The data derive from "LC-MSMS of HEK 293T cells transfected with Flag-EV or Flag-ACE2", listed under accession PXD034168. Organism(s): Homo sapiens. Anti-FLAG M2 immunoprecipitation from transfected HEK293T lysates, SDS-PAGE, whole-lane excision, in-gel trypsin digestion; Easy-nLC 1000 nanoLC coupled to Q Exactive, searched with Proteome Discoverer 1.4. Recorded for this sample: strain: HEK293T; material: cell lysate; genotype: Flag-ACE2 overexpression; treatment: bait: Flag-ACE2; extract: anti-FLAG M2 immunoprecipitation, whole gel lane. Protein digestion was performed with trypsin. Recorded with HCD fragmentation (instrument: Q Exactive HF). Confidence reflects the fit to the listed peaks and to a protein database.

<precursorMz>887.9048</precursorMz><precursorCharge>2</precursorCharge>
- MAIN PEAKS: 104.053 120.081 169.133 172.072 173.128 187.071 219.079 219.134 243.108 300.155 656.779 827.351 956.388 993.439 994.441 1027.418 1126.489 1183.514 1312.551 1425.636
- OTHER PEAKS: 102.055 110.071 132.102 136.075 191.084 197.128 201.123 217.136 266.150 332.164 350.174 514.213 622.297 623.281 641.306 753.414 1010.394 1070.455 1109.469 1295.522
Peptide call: NGANEGFHEAVGEIMSL
Est. probability: 99%
Mods: none
Mass error: -2.3 ppm
Share of listed intensity explained: 73%
Backbone bonds with an ion: 10 of 16
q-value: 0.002
From protein: Angiotensin-converting enzyme 2 (ACE2, Q9BYF1)
Residues: 394-410
Protein's organism: Homo sapiens
Precursor neutral mass: 1773.795 Da
Order taken from the database: N1-G2, N4-E9
Annotation:
  102.055 imm E
  104.053 imm M
  110.071 imm H
  120.081 imm F
  132.102 y1
  172.072 b2
  187.071 int EG
  191.084 int MS-CO
  201.123 y2-H2O
  219.079 int MS
  219.134 y2
  243.108 b3
  300.155 int EAV
  332.164 y3-H2O
  350.174 y3
  514.213 b10(2+)
  656.779 b13(2+)
  956.388 b9
  1010.394 b10-NH3
  1027.418 b10
  1109.469 b11-NH3
  1126.489 b11
  1183.514 b12
  1295.522 b13-NH3
  1312.551 b13
  1425.636 b14